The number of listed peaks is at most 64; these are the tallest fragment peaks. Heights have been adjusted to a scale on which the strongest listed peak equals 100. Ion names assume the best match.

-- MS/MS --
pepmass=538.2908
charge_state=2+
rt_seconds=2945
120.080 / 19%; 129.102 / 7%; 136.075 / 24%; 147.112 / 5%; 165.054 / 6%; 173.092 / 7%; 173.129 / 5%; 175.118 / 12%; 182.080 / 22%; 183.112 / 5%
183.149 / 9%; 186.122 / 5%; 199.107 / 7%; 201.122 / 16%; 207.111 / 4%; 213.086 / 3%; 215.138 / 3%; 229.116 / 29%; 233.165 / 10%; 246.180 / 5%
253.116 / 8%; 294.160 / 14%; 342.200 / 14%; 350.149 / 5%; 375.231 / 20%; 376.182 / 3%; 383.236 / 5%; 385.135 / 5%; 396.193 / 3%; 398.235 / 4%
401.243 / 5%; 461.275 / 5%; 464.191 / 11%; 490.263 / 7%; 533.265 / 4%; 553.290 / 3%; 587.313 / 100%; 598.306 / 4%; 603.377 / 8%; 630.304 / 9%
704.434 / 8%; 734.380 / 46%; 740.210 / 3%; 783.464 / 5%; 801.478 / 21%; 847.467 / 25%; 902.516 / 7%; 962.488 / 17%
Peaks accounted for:
175.118 y1 +R
375.231 y3 +SL
490.263 y4 +D
587.313 y5 +P
294.160 y5++
734.380 y6 +F
847.467 y7 +I
962.488 y8 +D
229.116 b2 +LD
342.200 b3 +I
201.122 a2
213.086 internal-PD
120.080 imm F
Peptide matches:
1) LDIFPDSLR 99%
Modifications: none
Elemental formula: C49H78N12O15
Calculated monoisotopic mass: 1074.5710 Da
Bonds covered: 7 of 8
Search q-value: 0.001
Organism: Caenorhabditis elegans
Observed mass: 1074.567 Da
Residues whose order the peaks leave open: S7-L8

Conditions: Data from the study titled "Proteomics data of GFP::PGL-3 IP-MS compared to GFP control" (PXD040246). The sample material stems from Caenorhabditis elegans. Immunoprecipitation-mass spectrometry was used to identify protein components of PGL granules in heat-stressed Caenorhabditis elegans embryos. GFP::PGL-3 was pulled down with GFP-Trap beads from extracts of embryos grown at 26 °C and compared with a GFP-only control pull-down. Experimental condition: material: embryos; treatment: heat stress (26 °C); extract: GFP-Trap immunoprecipitation. Digest: trypsin. The measurements used Orbitrap Exploris 480 as the mass spectrometer and HCD for fragmentation.